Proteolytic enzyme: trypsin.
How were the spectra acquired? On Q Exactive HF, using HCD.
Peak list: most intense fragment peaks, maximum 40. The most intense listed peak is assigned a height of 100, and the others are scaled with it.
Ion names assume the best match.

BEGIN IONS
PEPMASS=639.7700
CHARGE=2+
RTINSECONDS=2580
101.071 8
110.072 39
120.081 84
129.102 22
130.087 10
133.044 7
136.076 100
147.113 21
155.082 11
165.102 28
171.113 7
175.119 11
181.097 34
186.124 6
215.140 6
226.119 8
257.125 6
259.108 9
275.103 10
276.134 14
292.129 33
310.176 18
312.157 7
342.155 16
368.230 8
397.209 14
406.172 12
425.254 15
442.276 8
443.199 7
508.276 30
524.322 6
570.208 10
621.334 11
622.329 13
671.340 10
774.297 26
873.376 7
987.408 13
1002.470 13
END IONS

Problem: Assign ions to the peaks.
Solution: 342.155 y2 +HW, 443.199 y3 +T, 774.297 y7, 987.408 y9 +NV, 292.129 b2 +YQ, 406.172 b3 +N, 275.103 b2-17, 101.071 imm Q, 110.072 imm H, 133.044 imm C(cam), 136.076 imm Y

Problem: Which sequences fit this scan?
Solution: YQNVGGGC(cam)THW (0.99)

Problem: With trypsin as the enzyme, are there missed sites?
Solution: It has none.

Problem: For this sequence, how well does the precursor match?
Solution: Referenced to the computed m/z of 639.7697, the error is +0.5 ppm.

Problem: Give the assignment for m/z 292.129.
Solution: m/z 292.129 represents b2, namely the first 2 residues (YQ), charge 1+.